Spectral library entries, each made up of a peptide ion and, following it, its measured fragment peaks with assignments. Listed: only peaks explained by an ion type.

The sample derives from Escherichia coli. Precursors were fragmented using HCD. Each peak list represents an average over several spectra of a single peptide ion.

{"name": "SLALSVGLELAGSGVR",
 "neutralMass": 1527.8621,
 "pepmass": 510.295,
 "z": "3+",
 "mzs": [158.092, 173.128, 175.119, 201.123, 254.149, 272.160, 298.212, 331.209, 371.191, 418.241, 475.262, 546.299, 610.357, 659.383, 788.425, 958.531],
 "intensities": [4, 97, 27, 54, 10, 32, 16, 11, 5, 17, 100, 84, 8, 30, 22, 22],
 "ion": ["y(1)-NH3", "a(2)", "y(1)", "b(2)", "b(3)-H2O", "b(3)", "internal-LAL", "y(3)", "internal-ELAG", "y(4)", "y(5)", "y(6)", "b(7)-H2O", "y(7)", "y(8)", "y(10)"]}
How sure: 0.99

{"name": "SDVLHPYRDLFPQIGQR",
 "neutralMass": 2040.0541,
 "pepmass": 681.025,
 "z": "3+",
 "mzs": [143.118, 171.114, 175.072, 175.120, 185.166, 198.125, 201.124, 203.067, 213.160, 223.156, 226.120, 229.119, 235.119, 251.151, 274.141, 284.125, 302.136, 339.205, 341.185, 349.702, 350.209, 360.200, 415.219, 473.285, 524.284, 532.253, 542.266, 552.279, 598.809, 601.342, 672.344, 696.875, 698.398, 736.389, 736.890, 737.391, 745.402, 804.925, 805.421, 813.932, 845.464, 870.474, 920.005, 958.548, 1073.575, 1196.608, 1315.678, 1343.680],
 "intensities": [2, 4, 3, 10, 4, 2, 5, 8, 3, 4, 15, 2, 3, 8, 3, 4, 22, 5, 6, 10, 4, 6, 3, 7, 9, 3, 10, 9, 6, 4, 6, 3, 31, 5, 5, 6, 100, 4, 6, 41, 5, 17, 4, 5, 4, 3, 3, 4],
 "ion": ["internal-IG-CO", "internal-IG", "a(2)", "y(1)", "internal-VL-CO", "internal-PQ-CO", "internal-DL-CO", "b(2)", "internal-VL", "internal-LH-CO", "internal-PQ", "internal-DL", "internal-HP", "internal-LH", "a(3)", "b(3)-H2O", "b(3)", "internal-PQI", "y(6)-NH3++", "y(6)++", "y(6)++ iso1", "y(3)", "b(4)", "y(4)", "a(5)", "internal-PYRD", "b(9)++", "b(5)", "b(10)++", "y(5)", "b(11)++", "y(11)++", "y(6)", "y(12)-H2O++", "y(12)-NH3++", "y(12)-NH3++ iso1", "y(12)++", "y(13)-H2O++", "y(13)-NH3++", "y(13)++", "y(7)", "y(14)++", "y(15)++", "y(8)", "y(9)", "b(10)", "a(11)", "b(11)"]}
How sure: 0.99

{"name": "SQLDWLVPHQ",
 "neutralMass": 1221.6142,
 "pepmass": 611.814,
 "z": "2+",
 "mzs": [188.103, 198.088, 199.071, 216.098, 284.135, 329.182, 334.187, 357.179, 363.177, 364.161, 381.188, 427.182, 444.209, 480.257, 528.282, 593.342, 630.285, 743.372, 779.423, 894.449, 1007.532],
 "intensities": [3, 3, 9, 69, 24, 7, 2, 3, 7, 5, 100, 4, 6, 16, 3, 7, 3, 3, 11, 10, 10],
 "ion": ["a(2)", "b(2)-H2O", "b(2)-NH3", "b(2)", "y(2)", "b(3)", "internal-VPH", "internal-QLD", "y(3)-H2O", "y(3)-NH3", "y(3)", "b(4)-NH3", "b(4)", "y(4)", "internal-LDWL", "y(5)", "b(5)", "b(6)", "y(6)", "y(7)", "y(8)"]}
How sure: 0.99